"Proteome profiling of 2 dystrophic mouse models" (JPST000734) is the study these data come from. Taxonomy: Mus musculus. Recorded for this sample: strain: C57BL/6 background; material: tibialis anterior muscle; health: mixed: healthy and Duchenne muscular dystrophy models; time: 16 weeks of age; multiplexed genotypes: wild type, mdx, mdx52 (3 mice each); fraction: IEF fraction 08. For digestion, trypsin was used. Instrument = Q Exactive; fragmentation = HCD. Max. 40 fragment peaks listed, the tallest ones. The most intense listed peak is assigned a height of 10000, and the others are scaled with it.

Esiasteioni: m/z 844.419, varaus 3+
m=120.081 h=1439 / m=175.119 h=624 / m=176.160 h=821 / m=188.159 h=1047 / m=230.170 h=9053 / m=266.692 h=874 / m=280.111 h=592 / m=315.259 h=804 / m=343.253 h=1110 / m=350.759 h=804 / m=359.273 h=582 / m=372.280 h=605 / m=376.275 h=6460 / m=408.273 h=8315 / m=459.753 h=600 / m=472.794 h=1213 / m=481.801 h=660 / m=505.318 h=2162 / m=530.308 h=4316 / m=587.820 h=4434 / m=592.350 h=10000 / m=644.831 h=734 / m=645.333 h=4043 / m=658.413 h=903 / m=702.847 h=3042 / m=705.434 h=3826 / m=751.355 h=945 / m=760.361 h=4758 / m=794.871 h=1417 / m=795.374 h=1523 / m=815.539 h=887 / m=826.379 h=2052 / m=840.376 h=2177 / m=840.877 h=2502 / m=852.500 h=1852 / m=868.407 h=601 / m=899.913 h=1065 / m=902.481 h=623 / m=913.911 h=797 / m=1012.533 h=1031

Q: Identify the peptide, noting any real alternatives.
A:
  [TMT6plex]-LK[TMT6plex]DEDDDDDC[Carbamidomethyl]FISEK[TMT6plex] (confidence 99%)

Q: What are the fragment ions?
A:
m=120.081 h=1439 immonium F / m=175.119 h=624 ? / m=176.160 h=821 ? / m=188.159 h=1047 ? / m=230.170 h=9053 intact tag / m=266.692 h=874 ? / m=280.111 h=592 ? / m=315.259 h=804 a1 / m=343.253 h=1110 b1 / m=350.759 h=804 b2(2+) / m=359.273 h=582 ? / m=372.280 h=605 ? / m=376.275 h=6460 y1 / m=408.273 h=8315 b3(2+) / m=459.753 h=600 ? / m=472.794 h=1213 b4(2+) / m=481.801 h=660 ? / m=505.318 h=2162 y2 / m=530.308 h=4316 b5(2+) / m=587.820 h=4434 b6(2+) / m=592.350 h=10000 y3 / m=644.831 h=734 ? / m=645.333 h=4043 b7(2+) / m=658.413 h=903 ? / m=702.847 h=3042 b8(2+) / m=705.434 h=3826 y4 / m=751.355 h=945 b9-18(2+) / m=760.361 h=4758 b9(2+) / m=794.871 h=1417 ? / m=795.374 h=1523 ? / m=815.539 h=887 b3 / m=826.379 h=2052 ? / m=840.376 h=2177 b10(2+) / m=840.877 h=2502 b10(2+) isotope / m=852.500 h=1852 y5 / m=868.407 h=601 ? / m=899.913 h=1065 ? / m=902.481 h=623 ? / m=913.911 h=797 b11(2+) / m=1012.533 h=1031 y6

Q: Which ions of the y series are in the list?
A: y1, y2, y3, y4, y5 and y6.

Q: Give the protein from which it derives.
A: Structural maintenance of chromosomes flexible hinge domain-containing protein 1 (Smchd1, Q6P5D8), residues 449 to 463.